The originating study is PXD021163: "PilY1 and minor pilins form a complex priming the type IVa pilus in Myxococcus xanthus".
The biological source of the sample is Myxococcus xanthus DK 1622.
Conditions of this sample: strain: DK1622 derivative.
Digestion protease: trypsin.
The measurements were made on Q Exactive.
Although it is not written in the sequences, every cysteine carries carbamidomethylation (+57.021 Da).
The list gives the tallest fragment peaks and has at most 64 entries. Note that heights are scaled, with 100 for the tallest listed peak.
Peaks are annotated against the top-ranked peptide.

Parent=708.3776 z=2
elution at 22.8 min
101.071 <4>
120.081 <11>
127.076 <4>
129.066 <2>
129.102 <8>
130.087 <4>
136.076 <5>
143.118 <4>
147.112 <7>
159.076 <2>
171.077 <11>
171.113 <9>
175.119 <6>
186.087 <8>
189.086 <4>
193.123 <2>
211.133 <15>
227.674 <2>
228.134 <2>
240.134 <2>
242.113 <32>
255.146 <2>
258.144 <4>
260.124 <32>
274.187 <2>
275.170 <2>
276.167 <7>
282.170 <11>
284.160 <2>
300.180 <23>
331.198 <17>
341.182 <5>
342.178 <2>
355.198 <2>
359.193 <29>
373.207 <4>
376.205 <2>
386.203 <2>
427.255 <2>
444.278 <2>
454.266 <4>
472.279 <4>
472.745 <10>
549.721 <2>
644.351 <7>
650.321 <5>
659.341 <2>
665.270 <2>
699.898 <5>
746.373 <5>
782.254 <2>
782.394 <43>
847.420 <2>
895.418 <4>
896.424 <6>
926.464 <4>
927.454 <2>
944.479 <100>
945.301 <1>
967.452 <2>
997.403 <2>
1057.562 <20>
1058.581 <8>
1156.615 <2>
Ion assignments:
y1 +R 175.119
y6 659.341
y7 +S 746.373
y8 +T 847.420
y9 +P 944.479
y9^2+ 472.745
y11 +VL 1156.615
b2 +ST 189.086
b3 +A 260.124
b4 +V 359.193
b5 +L 472.279
b11 1057.562
y2-NH3 255.146
y3-NH3 342.178
y9-H2O 926.464
y9-NH3 927.454
b2-H2O 171.077
b3-H2O 242.113
b4-H2O 341.182
b5-H2O 454.266
a4 331.198
a5 444.278
int. AV-CO 143.118
int. AV 171.113
Proposed sequence: STAVLPTSSVNSPR, 99%
Modified residues: none
Elemental formula: C59H102N18O22
Mass error: -0.7 ppm
Bond coverage: 9 of 13
Protein match: Multidrug-efflux transporter (MXAN_7022, Q1CWT8)